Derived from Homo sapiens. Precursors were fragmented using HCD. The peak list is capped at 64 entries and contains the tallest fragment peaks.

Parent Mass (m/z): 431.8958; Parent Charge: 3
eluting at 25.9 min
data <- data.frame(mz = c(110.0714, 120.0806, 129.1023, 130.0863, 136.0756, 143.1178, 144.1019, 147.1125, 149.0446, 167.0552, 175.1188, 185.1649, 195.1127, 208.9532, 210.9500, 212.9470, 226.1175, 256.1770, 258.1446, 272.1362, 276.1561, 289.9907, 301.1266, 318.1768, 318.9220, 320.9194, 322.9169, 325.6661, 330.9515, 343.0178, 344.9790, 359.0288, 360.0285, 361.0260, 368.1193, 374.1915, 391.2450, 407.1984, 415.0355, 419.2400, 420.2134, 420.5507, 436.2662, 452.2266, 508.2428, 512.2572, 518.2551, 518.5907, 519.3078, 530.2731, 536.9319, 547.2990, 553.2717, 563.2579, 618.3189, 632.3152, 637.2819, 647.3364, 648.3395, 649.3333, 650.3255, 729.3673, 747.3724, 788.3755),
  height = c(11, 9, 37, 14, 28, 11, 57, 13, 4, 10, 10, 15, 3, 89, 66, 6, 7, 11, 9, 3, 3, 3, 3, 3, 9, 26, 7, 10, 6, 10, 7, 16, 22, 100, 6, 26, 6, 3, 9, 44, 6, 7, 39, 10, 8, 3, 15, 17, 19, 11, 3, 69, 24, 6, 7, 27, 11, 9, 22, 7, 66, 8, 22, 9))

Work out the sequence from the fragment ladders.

The precursor has m/z 431.8958 and charge 3+, which gives a neutral mass of 1292.666 Da.

Here is the y series, read from the C-terminus and starting from water plus a proton (19.018):
y1 175.1188: +156.1010 = R
y3 452.2266: +277.1078 = perhaps N + Y (order unknown)
y4 553.2717: +101.0451 = T
y5 650.3255: +97.0538 = P
y6 747.3724: +97.0469 = P
Last y ion to MH+: 546.30 = a stretch of undetermined residues

Here is the b series, read from the N-terminus and starting from a proton (1.007):
b2 256.1770: +255.1697 = perhaps R + V (order unknown)
b3 419.2400: +163.0630 = Y
b4 547.2990: +128.0590 = Q

Together the steps give {255.1697}YQPPT{277.1078}R, with each open stretch written as its mass.

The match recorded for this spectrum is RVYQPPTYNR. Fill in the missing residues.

RV accounts for the 255.1697 gap (calc. 255.170).
YN accounts for the 277.1078 gap (calc. 277.106).
Whole peptide: calculated 1292.663 Da, measured 1292.666.

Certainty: almost certain
Assignments: b4 (547.2990), y5 (650.3255), b3 (419.2400), Imm-Y (136.0756), y5-H2O (632.3152), y6++ (374.1915), y4 (553.2717), y6 (747.3724), b4-NH3 (530.2731), b2 (256.1770), y5++ (325.6661), y1 (175.1188), y3 (452.2266), parent++ (647.3364), b2-NH3++ (120.0806), y6-H2O (729.3673), a3 (391.2450), y2-NH3 (272.1362)